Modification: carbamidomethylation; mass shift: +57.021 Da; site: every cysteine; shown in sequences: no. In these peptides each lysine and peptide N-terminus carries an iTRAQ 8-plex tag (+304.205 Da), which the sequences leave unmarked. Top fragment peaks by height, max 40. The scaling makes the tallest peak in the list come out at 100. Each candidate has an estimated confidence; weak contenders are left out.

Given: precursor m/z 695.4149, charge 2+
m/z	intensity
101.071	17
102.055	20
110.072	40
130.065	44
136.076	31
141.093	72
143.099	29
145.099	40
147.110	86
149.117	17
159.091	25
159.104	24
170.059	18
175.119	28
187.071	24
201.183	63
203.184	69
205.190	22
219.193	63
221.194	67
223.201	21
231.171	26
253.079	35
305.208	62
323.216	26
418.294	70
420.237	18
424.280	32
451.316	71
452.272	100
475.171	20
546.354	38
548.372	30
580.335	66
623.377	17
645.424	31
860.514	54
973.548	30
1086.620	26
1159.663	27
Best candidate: IQVSQIGEVL, near certain, 99%
Mods: only the fixed ones; Calculated mass: 1388.8182 Da; Precursor mass error: -2.1 ppm; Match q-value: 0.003; Protein: Myosin essential light chain (C7M84_001377, A0A3R7N886); Location: 25-34; Taxon: Penaeus vannamei; Observed mass: 1388.815 Da; Cleavage: one end was not made by the enzyme; Residues the ladder does not order: S4-Q5, I6-E8, V9-L10
Peak labels: 101.071 [Q immonium] | 102.055 [E immonium] | 231.171 [y2] | 418.294 [b1] | 546.354 [b2] | 645.424 [b3] | 860.514 [b5] | 1159.663 [b8]

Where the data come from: Species sampled: Penaeus vannamei. Recorded for this sample: material: hepatopancreas; treatment: white spot syndrome virus infection; time: 12 h post infection. Proteins were cut into peptides with trypsin. Acquisition was done on Q Exactive HF.